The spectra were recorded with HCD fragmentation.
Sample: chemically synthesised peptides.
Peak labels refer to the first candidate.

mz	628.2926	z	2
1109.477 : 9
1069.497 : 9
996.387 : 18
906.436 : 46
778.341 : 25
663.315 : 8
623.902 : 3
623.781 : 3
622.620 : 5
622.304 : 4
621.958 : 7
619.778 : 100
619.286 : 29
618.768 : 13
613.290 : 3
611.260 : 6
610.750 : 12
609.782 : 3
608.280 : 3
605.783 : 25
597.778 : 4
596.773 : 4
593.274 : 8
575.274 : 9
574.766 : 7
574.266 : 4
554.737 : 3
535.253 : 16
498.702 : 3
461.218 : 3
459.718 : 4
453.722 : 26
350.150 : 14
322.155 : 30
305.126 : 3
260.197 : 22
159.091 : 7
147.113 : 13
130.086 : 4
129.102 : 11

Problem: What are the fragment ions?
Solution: 147.113 y1 +K; 260.197 y2 +I; 663.315 y5 +C[Carbamidomethyl]NE; 778.341 y6 +D; 906.436 y7 +K; 453.722 y7++; 1069.497 y8 +Y; 535.253 y8++; 350.150 b2 +WY; 593.274 b4 +KD; 996.387 b7 +C[Carbamidomethyl]NE; 498.702 b7++; 1109.477 b8 +I; 129.102 y1-H2O; 130.086 y1-NH3; 461.218 b3-NH3; 322.155 a2; 619.286 precursor-H2O++; 619.778 precursor-NH3++; 159.091 W immonium

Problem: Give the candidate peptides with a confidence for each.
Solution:
#1 WYKDC[Carbamidomethyl]NEIK - secure